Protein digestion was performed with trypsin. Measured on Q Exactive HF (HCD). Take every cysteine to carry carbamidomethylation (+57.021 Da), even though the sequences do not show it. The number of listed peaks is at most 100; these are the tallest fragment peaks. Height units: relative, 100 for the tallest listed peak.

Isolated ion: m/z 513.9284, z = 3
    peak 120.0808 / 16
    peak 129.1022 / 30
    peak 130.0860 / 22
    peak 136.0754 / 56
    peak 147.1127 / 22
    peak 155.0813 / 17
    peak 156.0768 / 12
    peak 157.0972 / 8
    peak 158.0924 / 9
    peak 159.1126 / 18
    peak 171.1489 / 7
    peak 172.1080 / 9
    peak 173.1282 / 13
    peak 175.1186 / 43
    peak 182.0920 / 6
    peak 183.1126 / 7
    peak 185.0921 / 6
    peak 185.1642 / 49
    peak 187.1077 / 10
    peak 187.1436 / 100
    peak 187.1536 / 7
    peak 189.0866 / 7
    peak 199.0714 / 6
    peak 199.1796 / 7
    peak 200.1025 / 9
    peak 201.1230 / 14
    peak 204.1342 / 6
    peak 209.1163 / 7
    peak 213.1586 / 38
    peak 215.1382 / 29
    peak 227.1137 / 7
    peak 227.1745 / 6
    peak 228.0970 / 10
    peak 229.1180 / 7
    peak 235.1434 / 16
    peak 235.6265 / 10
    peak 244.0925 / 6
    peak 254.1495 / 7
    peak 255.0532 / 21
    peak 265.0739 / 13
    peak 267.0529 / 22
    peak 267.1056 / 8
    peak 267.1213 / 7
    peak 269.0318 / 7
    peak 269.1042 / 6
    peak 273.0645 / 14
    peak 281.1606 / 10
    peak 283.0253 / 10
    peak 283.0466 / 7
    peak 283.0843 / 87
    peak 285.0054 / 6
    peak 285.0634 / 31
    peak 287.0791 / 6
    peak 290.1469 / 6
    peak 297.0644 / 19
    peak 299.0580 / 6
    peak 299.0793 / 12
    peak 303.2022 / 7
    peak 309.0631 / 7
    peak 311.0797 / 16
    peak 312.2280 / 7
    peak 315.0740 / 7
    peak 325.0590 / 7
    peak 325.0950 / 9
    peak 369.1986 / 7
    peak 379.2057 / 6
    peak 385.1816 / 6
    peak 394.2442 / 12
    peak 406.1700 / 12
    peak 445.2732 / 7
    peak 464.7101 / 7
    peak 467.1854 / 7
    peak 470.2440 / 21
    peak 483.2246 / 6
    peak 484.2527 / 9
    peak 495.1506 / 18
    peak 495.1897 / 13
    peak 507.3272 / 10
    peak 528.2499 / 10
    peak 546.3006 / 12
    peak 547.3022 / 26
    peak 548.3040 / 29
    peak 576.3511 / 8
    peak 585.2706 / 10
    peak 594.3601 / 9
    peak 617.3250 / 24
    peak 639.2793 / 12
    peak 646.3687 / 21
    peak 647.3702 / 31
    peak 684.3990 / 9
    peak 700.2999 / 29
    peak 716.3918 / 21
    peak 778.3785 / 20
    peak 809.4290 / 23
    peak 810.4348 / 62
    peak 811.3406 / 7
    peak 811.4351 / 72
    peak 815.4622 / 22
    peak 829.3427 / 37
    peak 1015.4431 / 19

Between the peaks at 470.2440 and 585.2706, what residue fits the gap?
Difference 115.0266, in line with aspartate (D) (residue mass 115.0269).

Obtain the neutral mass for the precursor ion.
Evaluating 3 × (m/z − 1.00728) gives 1538.763 Da.

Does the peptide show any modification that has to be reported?
The answer is no.

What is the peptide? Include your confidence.
QAVILSVEDDTGHR (prob. 99%)

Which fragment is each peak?
y1-NH3: 158.09
a2: 172.11
y1: 175.12
b2-H2O: 182.09
b2: 200.10
y4-NH3^2: 227.11
y4^2: 235.63
b3-H2O: 281.16
y3: 369.20
b4-H2O: 394.24
y7-H2O^2: 406.17
y8^2: 464.71
y4: 470.24
b5-H2O: 507.33
y5: 585.27
b6-H2O: 594.36
y6: 700.30
y7: 829.34
y9: 1015.44

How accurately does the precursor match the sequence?
The theoretical value, m/z 513.9302, yields a relative error of -3.6 ppm.

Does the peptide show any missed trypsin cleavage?
None present.

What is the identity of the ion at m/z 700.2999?
That's y6 at m/z 700.2999, in other words the last 6 residues (DDTGHR), charge 1+.